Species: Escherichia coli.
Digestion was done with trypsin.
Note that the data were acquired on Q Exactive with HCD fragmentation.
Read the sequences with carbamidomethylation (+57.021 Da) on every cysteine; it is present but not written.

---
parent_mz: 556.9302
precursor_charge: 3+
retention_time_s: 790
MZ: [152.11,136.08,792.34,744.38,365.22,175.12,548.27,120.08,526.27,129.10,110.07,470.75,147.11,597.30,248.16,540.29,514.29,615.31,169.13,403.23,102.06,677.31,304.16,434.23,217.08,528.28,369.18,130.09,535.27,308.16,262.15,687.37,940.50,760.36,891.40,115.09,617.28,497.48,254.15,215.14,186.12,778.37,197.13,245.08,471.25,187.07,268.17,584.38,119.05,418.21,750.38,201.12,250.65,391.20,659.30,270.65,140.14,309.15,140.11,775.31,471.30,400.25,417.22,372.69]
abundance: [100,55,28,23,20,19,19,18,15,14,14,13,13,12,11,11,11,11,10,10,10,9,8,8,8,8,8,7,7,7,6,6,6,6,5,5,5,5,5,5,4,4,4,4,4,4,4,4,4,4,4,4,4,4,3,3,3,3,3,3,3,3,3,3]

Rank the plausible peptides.
PAK(+68.03)YSYVDENGETK (fairly confident)

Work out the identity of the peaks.
136.08 → imm. Y
792.34 → y7
365.22 → b3
548.27 → y5
129.10 → y1-H2O
147.11 → y1
597.30 → b5-H2O
248.16 → y2
615.31 → b5
102.06 → imm. E
677.31 → y6
434.23 → y4
528.28 → b4
130.09 → y1-NH3
308.16 → b5++
760.36 → b6-H2O
891.40 → y8
778.37 → b6
750.38 → a6
659.30 → y6-H2O
775.31 → y7-NH3

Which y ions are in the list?
y1, y2, y4, y5, y6, y7 and y8.

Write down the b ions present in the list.
b3, b4, b5 and b6.

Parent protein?
DNA-binding protein H-NS (hns, P0ACG0), residues 94 to 107.